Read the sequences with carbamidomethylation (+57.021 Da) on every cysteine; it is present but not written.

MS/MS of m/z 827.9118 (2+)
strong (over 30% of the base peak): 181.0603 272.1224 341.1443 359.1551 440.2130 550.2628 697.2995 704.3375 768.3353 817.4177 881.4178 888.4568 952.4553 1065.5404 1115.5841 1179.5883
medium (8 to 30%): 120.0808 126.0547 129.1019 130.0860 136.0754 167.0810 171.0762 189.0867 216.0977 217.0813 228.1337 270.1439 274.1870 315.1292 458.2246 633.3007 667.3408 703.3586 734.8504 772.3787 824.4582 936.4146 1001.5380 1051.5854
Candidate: STTSVNLAIAM[Oxidation]AM[Oxidation]QGK
Probability: 99%
Calculated mass: 1653.8066 Da; Mass error: +1.5 ppm; Share of listed intensity explained: 70%; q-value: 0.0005; Neutral mass: 1653.809 Da; Order not shown by the fragments: S1-T2, T3-V5, A12-K16
Fragment ions:
y1-18	129.1019
y1-17	130.0860
b2-18	171.0762
b2	189.0867
int NL	228.1337
b3-18	272.1224
b4-18	359.1551
b5-18	458.2246
y5	550.2628
y6-64	633.3007
y6	697.2995
b7	703.3586
y7-64	704.3375
y7	768.3353
y8-64	817.4177
y8	881.4178
y9-64	888.4568
y9	952.4553
y10-64	1001.5380
y10	1065.5404
y11-64	1115.5841
y11	1179.5883

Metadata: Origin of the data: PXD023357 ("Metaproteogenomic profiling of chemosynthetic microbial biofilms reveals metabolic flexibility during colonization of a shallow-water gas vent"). The protease used was trypsin.